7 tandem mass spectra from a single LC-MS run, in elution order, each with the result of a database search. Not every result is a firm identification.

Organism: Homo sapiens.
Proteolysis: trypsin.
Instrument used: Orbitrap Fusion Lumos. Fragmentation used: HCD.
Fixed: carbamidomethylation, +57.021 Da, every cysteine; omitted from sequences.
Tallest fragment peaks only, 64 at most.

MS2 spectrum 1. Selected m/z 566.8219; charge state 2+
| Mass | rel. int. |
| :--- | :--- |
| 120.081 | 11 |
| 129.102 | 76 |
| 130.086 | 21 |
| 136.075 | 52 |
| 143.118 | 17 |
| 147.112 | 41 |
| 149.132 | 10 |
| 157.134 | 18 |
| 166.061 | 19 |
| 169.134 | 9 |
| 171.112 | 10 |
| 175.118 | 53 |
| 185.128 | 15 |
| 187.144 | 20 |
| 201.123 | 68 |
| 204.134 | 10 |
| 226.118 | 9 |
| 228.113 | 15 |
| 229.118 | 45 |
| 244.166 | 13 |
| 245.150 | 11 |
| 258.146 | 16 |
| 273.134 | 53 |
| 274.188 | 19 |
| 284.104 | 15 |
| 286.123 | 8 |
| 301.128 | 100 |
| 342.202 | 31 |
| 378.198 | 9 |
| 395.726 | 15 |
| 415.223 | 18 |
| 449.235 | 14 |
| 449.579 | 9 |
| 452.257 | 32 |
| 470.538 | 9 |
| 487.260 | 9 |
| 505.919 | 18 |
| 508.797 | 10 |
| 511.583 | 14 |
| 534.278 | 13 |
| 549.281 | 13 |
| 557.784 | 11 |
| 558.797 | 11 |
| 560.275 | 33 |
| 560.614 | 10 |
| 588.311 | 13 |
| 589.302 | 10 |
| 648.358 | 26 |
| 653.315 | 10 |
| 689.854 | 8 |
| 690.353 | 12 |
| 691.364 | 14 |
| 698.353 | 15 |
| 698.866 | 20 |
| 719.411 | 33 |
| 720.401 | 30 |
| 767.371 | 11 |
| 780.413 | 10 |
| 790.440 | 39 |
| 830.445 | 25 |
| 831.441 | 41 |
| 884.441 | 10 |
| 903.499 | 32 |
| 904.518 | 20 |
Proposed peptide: DLLAAAKTGSGK as its M+1 isotope
Confidence: firm
Share of listed intensity explained: 26%
Bonds covered: 5 of 11
Protein: ATP-dependent RNA helicase DDX18 (DDX18, Q9NVP1)
Precursor neutral mass: 1131.629 Da (M+1 peak)
Fragment annotation: 129.102: y1-H2O | 130.086: y1-NH3 | 147.112: y1 | 201.123: a2 | 204.134: y2 | 229.118: b2 | 342.202: b3 | 395.726: y9(2+) | 449.235: y5 | 790.440: y9

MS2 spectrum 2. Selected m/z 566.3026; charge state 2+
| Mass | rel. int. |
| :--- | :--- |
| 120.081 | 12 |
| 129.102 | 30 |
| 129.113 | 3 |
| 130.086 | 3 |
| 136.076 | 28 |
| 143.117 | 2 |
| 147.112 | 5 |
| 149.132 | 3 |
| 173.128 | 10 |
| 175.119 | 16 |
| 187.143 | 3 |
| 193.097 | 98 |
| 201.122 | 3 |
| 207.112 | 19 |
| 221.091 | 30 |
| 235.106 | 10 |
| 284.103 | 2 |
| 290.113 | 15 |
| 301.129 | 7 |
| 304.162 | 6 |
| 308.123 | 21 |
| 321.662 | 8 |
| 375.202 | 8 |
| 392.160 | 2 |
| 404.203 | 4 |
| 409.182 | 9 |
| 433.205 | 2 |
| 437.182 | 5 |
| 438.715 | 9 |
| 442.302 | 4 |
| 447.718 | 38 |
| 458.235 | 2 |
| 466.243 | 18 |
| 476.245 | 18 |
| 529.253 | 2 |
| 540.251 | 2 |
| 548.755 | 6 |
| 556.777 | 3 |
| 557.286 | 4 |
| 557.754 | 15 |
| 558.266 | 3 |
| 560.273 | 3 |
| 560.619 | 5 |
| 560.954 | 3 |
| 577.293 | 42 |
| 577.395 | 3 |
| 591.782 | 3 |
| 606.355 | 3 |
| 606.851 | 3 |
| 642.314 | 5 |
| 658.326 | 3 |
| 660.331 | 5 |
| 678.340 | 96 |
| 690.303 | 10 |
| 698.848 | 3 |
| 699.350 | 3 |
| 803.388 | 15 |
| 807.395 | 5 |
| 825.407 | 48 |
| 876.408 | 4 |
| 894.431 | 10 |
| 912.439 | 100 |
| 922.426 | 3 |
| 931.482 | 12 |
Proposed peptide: SIKLQEEER
Confidence: fair
Precursor neutral mass: 1130.591 Da
Fragment annotation: 129.113: imm. R | 173.128: a2 | 175.119: y1 | 201.122: b2 | 304.162: y2 | 433.205: y3 | 442.302: b4 | 466.243: y7(2+) | 690.303: y5 | 803.388: y6 | 931.482: y7

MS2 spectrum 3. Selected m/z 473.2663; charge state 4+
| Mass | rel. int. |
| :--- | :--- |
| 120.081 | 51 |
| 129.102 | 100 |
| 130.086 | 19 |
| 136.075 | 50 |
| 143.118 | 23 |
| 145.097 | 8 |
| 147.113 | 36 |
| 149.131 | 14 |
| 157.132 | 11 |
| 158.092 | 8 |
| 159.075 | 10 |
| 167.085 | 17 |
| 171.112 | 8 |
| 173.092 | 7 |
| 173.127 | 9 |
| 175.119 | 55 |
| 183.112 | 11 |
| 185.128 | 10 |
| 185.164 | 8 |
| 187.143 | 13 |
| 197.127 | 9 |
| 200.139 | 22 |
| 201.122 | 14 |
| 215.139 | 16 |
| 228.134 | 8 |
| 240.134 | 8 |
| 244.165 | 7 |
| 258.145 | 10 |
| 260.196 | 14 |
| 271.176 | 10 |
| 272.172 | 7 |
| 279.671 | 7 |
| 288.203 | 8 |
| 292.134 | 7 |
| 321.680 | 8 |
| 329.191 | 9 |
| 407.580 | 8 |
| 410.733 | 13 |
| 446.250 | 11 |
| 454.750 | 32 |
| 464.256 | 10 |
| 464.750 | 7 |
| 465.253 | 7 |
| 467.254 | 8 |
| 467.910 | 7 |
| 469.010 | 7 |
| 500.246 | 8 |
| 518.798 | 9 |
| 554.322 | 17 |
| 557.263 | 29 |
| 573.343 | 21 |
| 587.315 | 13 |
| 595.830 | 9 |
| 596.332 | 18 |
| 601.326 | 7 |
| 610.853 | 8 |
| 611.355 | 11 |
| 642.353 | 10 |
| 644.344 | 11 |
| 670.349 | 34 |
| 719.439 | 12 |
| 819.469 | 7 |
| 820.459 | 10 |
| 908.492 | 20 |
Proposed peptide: LRDN(+0.98)GLLAKPTHGDIIR
Confidence: good
Share of listed intensity explained: 30%
Bonds covered: 9 of 16
Protein: Ornithine aminotransferase, mitochondrial (OAT, P04181)
Precursor neutral mass: 1889.036 Da
Fragment annotation: 158.092: y1-NH3 | 175.119: y1 | 271.176: y2-NH3 | 288.203: y2 | 407.580: y11(3+) | 454.750: y8(2+) | 469.010: prec-NH3(4+) | 500.246: b4 | 518.798: y9(2+) | 554.322: y10(2+) | 557.263: b5 | 573.343: y5 | 610.853: y11(2+) | 611.355: y11(2+) 13C | 642.353: a6 | 670.349: b6 | 908.492: y8

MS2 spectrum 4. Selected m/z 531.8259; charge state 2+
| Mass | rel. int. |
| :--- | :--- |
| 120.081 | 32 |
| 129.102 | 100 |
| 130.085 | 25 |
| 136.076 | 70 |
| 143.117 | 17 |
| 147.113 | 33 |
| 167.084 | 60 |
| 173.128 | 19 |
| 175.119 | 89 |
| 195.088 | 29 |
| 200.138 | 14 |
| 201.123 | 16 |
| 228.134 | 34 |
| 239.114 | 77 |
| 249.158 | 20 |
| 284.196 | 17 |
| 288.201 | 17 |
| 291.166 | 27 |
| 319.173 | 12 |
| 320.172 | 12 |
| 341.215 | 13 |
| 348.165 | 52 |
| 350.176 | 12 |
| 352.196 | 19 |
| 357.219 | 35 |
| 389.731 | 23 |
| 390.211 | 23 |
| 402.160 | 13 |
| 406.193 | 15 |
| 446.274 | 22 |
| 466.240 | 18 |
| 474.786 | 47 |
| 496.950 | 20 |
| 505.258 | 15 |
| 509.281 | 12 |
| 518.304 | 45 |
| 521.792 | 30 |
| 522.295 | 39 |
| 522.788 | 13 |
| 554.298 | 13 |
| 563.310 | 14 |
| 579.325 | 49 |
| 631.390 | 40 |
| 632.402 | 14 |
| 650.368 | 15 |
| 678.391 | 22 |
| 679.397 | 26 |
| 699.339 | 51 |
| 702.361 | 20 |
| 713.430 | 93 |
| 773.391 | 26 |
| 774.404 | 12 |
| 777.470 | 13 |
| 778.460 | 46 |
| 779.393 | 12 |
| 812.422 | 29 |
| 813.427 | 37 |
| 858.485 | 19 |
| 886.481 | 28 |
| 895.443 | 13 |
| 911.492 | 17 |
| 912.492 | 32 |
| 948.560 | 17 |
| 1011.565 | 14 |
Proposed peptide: IGLFIKAGSR as its M+1 isotope
Confidence: firm
Share of listed intensity explained: 23%
Bonds covered: 8 of 9
Protein: Cytochrome b-c1 complex subunit 2, mitochondrial (UQCRC2, P22695)
Precursor neutral mass: 1061.637 Da (M+1 peak)
Fragment annotation: 120.081: imm. F | 143.117: a2 | 175.119: y1 | 284.196: b3 | 319.173: y3 | 389.731: y7(2+) | 390.211: y4 | 446.274: y8(2+) | 474.786: y9(2+) | 518.304: y5 | 631.390: y6 | 778.460: y7 | 948.560: y9

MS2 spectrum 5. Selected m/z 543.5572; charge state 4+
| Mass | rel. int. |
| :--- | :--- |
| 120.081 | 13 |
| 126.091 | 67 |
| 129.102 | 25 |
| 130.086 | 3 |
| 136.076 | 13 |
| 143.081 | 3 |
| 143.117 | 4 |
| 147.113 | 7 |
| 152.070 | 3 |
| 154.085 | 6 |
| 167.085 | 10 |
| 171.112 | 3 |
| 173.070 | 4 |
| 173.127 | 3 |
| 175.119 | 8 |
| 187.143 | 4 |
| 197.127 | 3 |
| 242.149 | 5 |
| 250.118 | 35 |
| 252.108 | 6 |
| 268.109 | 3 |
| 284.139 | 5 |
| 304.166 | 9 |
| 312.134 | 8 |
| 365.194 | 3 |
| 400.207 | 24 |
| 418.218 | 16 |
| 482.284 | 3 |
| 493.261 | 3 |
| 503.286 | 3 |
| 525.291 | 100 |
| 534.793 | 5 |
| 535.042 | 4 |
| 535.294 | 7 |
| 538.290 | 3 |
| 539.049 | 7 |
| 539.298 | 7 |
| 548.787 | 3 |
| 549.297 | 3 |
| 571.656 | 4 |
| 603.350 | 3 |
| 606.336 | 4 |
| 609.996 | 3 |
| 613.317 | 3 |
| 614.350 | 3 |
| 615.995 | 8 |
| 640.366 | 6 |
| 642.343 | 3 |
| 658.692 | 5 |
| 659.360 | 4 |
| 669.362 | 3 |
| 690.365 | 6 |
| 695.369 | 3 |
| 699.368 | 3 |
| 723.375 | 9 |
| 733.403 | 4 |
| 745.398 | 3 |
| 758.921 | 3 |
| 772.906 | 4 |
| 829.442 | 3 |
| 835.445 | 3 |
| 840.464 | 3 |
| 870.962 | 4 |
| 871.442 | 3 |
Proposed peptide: NHIQLVKLQVEEVHQLSR as its M+1 isotope
Confidence: fair
Precursor neutral mass: 2170.200 Da (M+1 peak)
Fragment annotation: 175.119: y1 | 252.108: b2 | 365.194: b3 | 493.261: b4 | 503.286: y4 | 539.049: prec-NH3(4+) | 539.298: prec-NH3(4+) 13C | 548.787: y9(2+) | 606.336: b5 | 640.366: y16(3+) | 669.362: y11(2+) | 733.403: y12(2+)

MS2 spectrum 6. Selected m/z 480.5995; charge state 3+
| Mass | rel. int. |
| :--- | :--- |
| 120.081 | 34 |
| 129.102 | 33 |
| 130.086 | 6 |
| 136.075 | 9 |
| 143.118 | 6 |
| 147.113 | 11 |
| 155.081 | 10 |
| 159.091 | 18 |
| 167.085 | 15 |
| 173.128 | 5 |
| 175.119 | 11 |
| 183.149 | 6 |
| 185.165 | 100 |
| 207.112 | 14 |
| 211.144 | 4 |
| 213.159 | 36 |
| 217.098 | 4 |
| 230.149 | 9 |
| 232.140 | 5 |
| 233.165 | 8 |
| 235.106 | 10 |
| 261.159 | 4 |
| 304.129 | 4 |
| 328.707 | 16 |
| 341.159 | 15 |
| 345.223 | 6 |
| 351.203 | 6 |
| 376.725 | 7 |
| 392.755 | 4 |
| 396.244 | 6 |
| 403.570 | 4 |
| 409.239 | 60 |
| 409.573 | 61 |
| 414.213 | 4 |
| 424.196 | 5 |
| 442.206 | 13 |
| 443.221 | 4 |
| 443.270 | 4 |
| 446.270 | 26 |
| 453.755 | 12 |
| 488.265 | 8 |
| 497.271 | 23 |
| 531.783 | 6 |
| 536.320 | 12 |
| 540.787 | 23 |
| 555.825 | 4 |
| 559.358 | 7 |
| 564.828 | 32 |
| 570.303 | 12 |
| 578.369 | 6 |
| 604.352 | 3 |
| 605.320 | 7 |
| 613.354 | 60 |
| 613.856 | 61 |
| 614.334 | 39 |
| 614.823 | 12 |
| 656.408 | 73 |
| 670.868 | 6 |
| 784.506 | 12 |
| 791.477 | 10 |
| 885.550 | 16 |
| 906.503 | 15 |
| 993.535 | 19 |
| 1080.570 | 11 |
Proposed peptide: VLFSSN(+0.98)GGVVKGFK
Confidence: firm
Share of listed intensity explained: 35%
Bonds covered: 9 of 13
Protein: Polypyrimidine tract-binding protein 1 (PTBP1, P26599)
Precursor neutral mass: 1438.777 Da
Fragment annotation: 120.081: imm. F | 129.102: y1-H2O | 130.086: y1-NH3 | 147.113: y1 | 185.165: a2 | 213.159: b2 | 351.203: y3 | 396.244: y8(2+) | 453.755: y9(2+) | 488.265: y10-H2O(2+) | 497.271: y10(2+) | 531.783: y11-H2O(2+) | 540.787: y11(2+) | 578.369: y5 | 605.320: y12-H2O(2+) | 670.868: y13(2+) | 791.477: y8 | 906.503: y9 | 993.535: y10 | 1080.570: y11

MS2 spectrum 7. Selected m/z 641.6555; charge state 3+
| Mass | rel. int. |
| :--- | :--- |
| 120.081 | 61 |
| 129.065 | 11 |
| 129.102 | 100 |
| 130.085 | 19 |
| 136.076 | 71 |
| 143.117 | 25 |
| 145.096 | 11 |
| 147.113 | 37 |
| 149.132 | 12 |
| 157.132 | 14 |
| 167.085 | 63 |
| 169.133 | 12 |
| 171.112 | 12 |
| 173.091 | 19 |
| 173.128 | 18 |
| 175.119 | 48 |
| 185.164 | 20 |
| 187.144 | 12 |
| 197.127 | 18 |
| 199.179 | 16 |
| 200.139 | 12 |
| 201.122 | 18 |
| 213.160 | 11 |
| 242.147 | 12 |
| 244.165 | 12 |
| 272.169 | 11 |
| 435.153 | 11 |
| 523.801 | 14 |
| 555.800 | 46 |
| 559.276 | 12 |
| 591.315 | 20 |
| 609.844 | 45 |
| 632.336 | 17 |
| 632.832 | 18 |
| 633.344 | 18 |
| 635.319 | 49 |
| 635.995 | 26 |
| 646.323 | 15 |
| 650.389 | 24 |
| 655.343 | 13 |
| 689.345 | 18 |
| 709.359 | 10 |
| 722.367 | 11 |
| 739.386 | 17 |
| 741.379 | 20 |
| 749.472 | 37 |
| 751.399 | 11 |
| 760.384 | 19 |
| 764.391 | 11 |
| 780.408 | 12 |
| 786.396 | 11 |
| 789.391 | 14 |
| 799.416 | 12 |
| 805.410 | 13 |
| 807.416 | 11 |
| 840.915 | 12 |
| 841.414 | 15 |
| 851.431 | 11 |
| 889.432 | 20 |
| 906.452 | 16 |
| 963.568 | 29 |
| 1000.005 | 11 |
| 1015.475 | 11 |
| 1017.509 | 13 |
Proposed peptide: QIESKTAFQEALDAAGDK as its M+1 isotope
Confidence: fair
Precursor neutral mass: 1921.945 Da (M+1 peak)
Fragment annotation: 120.081: imm. F | 129.102: y1-H2O | 130.085: y1-NH3 | 147.113: y1 | 242.147: b2 | 635.319: prec-H2O(3+) | 689.345: y7 | 722.367: b13-H2O(2+) | 741.379: b7-NH3 | 760.384: y8 | 840.915: y16(2+) | 841.414: y16(2+) 13C | 889.432: y9